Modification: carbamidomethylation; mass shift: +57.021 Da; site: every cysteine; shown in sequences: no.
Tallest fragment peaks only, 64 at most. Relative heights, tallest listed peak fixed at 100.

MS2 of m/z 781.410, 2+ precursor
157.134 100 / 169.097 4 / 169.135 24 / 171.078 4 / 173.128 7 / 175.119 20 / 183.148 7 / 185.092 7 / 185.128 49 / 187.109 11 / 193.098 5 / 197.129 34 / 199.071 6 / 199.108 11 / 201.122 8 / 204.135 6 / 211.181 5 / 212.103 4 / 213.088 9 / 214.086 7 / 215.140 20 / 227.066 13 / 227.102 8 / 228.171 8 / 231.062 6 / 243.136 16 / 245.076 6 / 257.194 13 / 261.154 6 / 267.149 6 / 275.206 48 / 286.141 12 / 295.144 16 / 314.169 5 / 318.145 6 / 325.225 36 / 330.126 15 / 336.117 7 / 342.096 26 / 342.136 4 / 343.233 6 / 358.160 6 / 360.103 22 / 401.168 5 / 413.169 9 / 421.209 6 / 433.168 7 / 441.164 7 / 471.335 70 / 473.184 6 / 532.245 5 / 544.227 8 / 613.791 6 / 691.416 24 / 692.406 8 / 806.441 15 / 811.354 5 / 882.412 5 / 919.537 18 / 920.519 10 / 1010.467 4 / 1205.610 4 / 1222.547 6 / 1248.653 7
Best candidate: ALEDDVIDGYPVKK
Match confidence: very strong
PTMs: none | Molecular formula: C70H112N16O24 | Explained intensity: 51% | Source protein: Aromatase (CYP19A1, P11511) | Species: Homo sapiens | Observed mass: 1560.805 Da | Order not shown by the fragments: A1-L2, G9-Y10, P11-V12
Identified fragments:
ion	m/z
y2 +KK	275.21
y4 +PV	471.34
y6 +GY	691.42
y7 +D	806.44
y8 +I	919.54
y11 +DDV	1248.65
b2 +AL	185.13
b3 +E	314.17
b5 +DD	544.23
a2	157.13
IDG internal	286.14
GYP internal	318.15
PVK internal	325.23
EDD-H2O internal	342.10
LED internal	358.16
EDD internal	360.10

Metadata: Sample: Homo sapiens. Experimental condition: material: chorionic villus. The digestion used trypsin. These spectra were measured on Q Exactive.